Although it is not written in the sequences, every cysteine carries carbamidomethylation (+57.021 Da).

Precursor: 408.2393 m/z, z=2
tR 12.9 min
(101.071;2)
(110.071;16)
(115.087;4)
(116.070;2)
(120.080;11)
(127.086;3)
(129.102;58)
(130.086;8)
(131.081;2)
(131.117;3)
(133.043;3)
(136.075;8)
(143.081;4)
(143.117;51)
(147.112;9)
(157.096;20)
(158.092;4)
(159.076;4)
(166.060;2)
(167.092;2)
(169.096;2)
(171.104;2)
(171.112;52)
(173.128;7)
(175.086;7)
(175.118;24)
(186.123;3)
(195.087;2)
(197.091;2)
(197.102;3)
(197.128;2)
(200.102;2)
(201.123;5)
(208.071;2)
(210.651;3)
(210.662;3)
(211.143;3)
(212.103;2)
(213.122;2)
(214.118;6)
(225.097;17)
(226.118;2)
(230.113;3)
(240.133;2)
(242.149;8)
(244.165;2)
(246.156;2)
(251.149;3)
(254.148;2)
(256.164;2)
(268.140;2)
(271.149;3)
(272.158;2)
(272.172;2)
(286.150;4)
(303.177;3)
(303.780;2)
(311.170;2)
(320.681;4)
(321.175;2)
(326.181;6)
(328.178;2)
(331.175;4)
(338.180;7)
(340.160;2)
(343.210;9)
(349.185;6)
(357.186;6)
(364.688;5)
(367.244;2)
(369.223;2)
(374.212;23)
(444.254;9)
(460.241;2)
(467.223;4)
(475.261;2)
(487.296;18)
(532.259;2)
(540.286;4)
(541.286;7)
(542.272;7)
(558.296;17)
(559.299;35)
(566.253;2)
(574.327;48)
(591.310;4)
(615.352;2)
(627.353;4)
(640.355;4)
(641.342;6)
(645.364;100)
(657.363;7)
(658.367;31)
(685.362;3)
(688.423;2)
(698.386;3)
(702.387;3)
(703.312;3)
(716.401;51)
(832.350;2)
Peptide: VAASIAQR, probability 99%
Mods: none
Formula: C34H62N12O11
Precursor error: -2.5 ppm
Backbone bonds with an ion: 7 of 7
Protein match: Far upstream element-binding protein 3-like isoform X1 (LOC116290080, A0A6P8H924)
Protein positions: 98-105
Observed mass: 814.464 Da
Annotation: [(101.071, "immonium Q"), (115.087, "internal AA-CO"), (131.081, "internal AS-CO"), (143.081, "internal AA"), (143.117, "a2"), (158.092, "y1-NH3"), (159.076, "internal AS"), (171.112, "b2"), (173.128, "internal SI-CO"), (175.118, "y1"), (200.102, "internal AQ"), (201.123, "internal SI"), (212.103, "internal AAS-H2O"), (230.113, "internal AAS"), (242.149, "b3"), (254.148, "internal ASI-H2O"), (272.158, "internal ASI"), (286.150, "y2-NH3"), (303.177, "y2"), (311.170, "b4-H2O"), (357.186, "y3-NH3"), (374.212, "y3"), (487.296, "y4"), (574.327, "y5"), (627.353, "y6-H2O"), (645.364, "y6"), (698.386, "y7-H2O"), (716.401, "y7")]

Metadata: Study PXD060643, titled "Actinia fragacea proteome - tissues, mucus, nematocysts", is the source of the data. Organism: Actinia fragacea. Sample details: extract: SDT buffer protein extract, trypsin digest. The proteins underwent trypsin digestion. For these measurements the instrument was Q Exactive HF and fragmentation was done by HCD.